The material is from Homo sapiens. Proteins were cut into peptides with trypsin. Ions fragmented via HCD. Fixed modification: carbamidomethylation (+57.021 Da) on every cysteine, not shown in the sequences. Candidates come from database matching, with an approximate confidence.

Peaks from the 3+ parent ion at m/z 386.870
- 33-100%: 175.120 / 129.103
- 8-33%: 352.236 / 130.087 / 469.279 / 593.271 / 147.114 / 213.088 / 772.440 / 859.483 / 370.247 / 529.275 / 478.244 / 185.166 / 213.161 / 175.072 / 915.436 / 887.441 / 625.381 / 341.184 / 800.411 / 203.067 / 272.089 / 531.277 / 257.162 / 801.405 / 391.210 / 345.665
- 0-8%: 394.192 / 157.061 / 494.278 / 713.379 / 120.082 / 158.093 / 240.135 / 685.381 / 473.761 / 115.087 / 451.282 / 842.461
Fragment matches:
* 147.11 = y1 +K
* 469.28 = y4 +PPQ
* 625.38 = y5 +R
* 859.48 = y7 +SF
* 473.76 = y8^2+ +S
* 531.28 = y9^2+ +N(deam)
* 213.09 = b2 +PN(deam)
* 345.67 = b6^2+
* 394.19 = b7^2+ +P
* 129.10 = y1-H2O
* 130.09 = y1-NH3
* 257.16 = y2-H2O
* 842.46 = y7-NH3
* 391.21 = int(SFR)
* 478.24 = int(SSFR)
* 120.08 = imm F
Proposed sequence: PN(deam)SSFRPPQK [firm]
Modified residues: deamidation on N2; Calculated mass: 1157.5829 Da; Matched intensity: 38%; Measured neutral mass: 1157.588 Da